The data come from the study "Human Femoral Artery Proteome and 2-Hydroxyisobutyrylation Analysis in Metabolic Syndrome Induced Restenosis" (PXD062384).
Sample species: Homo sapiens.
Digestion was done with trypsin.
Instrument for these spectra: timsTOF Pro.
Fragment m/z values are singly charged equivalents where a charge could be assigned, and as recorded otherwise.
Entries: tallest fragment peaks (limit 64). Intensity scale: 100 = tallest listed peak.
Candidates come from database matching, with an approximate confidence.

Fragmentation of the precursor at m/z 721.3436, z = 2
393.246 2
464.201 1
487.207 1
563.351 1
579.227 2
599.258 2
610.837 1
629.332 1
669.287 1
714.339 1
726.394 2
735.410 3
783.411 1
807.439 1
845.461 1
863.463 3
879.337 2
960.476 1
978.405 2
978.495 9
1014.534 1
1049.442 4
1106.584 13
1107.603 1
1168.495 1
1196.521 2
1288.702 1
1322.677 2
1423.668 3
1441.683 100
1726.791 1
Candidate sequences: {"C[+119.0041]LKDGAGDVAFVK": "90%"}
Mods: cysteinylation on C1
Calculated monoisotopic mass: 1440.6741 Da
Backbone bonds with an ion: 8 of 12
Protein's organism: Homo sapiens
Neutral mass: 1440.673 Da
Order taken from the database: C1-L2, G5-A6, G7-D8, V12-K13
Fragment ions:
prec 1441.683
y11 1106.584
y10 978.495
b10 1049.442
y9 863.463
y7 735.410
b4 579.227
y3 393.246
b8 879.337
b11 1196.521
b9 978.405
y5 563.351
y10-H2O 960.476
b3 464.201
y9-H2O 845.461